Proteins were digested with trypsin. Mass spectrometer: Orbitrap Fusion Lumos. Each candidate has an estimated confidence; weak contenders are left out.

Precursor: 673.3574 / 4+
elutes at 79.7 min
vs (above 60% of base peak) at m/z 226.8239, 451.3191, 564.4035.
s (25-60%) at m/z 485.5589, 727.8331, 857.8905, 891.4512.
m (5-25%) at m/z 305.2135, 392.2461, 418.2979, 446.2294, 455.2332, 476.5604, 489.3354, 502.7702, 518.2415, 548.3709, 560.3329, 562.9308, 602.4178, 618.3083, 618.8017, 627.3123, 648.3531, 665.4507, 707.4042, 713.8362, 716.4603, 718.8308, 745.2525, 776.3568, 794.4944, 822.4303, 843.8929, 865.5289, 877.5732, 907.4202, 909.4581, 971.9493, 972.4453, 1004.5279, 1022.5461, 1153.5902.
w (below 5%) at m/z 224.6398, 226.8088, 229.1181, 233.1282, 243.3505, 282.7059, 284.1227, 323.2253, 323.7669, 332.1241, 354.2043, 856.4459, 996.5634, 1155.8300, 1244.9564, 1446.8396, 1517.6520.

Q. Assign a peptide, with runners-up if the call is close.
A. (tmtpro)-DLDHAHENW(diox)PYVEALLK(tmtpro), 90%

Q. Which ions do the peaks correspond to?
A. 229.1181 (internal LD), 282.7059 (y2^2+), 305.2135 (intact tag), 392.2461 (a1), 451.3191 (y1), 485.5589 (b9^3+), 564.4035 (y2), 618.8017 (b8^2+), 648.3531 (b3), 718.8308 (b9-H2O^2+), 727.8331 (b9^2+), 776.3568 (b10^2+), 856.4459 (b5), 857.8905 (b11^2+), 877.5732 (y5), 907.4202 (b12^2+), 971.9493 (b13^2+), 972.4453 (b13^2+ iso1)

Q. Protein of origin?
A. PLD phosphodiesterase domain-containing protein (Bd1257, Q6MNJ6), residues 72 to 88.

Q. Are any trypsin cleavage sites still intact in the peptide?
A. No, none.